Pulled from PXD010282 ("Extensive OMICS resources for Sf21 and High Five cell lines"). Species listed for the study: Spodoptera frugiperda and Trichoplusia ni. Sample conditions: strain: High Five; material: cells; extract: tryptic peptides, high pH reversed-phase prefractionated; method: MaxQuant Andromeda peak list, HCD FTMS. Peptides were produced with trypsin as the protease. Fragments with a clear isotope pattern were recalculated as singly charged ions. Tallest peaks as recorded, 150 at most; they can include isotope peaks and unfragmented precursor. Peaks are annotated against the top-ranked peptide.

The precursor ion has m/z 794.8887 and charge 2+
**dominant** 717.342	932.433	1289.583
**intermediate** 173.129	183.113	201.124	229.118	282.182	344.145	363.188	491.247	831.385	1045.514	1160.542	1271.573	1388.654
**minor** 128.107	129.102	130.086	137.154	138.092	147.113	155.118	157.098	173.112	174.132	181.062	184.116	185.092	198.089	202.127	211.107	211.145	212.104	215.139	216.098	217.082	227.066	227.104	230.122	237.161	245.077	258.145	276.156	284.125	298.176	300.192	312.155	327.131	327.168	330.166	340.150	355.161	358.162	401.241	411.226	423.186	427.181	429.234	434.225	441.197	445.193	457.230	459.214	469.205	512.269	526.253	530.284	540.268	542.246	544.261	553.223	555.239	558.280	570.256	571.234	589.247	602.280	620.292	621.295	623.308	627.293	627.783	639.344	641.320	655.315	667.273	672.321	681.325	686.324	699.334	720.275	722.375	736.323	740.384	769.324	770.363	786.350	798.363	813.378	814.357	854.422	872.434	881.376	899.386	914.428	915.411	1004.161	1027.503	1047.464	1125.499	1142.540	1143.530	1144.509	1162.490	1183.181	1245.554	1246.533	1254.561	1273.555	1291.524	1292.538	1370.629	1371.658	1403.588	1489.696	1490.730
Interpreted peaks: 147.113 = y1 +K, 276.156 = y2 +E, 363.188 = y3 +S, 434.225 = y4 +A, 491.247 = y5 +G, 620.292 = y6 +E, 717.342 = y7 +P, 831.385 = y8 +N, 932.433 = y9 +T, 1045.514 = y10 +L, 1160.542 = y11 +D, 1289.583 = y12 +E, 1388.654 = y13 +V, 1489.696 = y14 +T, 201.124 = b2 +VT, 300.192 = b3 +V, 429.234 = b4 +E, 544.261 = b5 +D, 872.434 = b8 +LTN, 129.102 = y1-H2O, 130.086 = y1-NH3, 258.145 = y2-H2O, 602.280 = y6-H2O, 699.334 = y7-H2O, 813.378 = y8-H2O, 814.357 = y8-NH3, 914.428 = y9-H2O, 915.411 = y9-NH3, 1027.503 = y10-H2O, 1142.540 = y11-H2O, 1271.573 = y12-H2O, 686.324 = y13-NH3²⁺, 183.113 = b2-H2O, 282.182 = b3-H2O, 411.226 = b4-H2O, 526.253 = b5-H2O, 740.384 = b7-H2O, 854.422 = b8-H2O, 173.129 = a2, 401.241 = a4, 198.089 = internal TN-H2O, 211.107 = internal VE-H2O, 212.104 = internal NP, 215.139 = internal LT, 216.098 = internal TN, 217.082 = internal SE, 227.066 = internal ED-H2O, 227.104 = internal PE, 229.118 = internal VE, 245.077 = internal ED, 284.125 = internal PEG, 312.155 = internal TVE-H2O, 330.166 = internal TVE, 340.150 = internal EDL-H2O, 344.145 = internal VED, 355.161 = internal PEGA, 358.162 = internal EDL, 445.193 = internal TVED, 457.230 = internal VEDL, 571.234 = internal PEGASE, 174.132 = a2 M+1, 184.116 = b2-H2O M+1, 202.127 = b2 M+1, 230.122 = internal VE M+1
Best candidate: VTVEDLTNPEGASEK
ID confidence: 0.99
Formula: C66H109N17O28; Share of listed intensity explained: 84%; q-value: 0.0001; Species: Trichoplusia ni; Precursor neutral mass: 1587.763 Da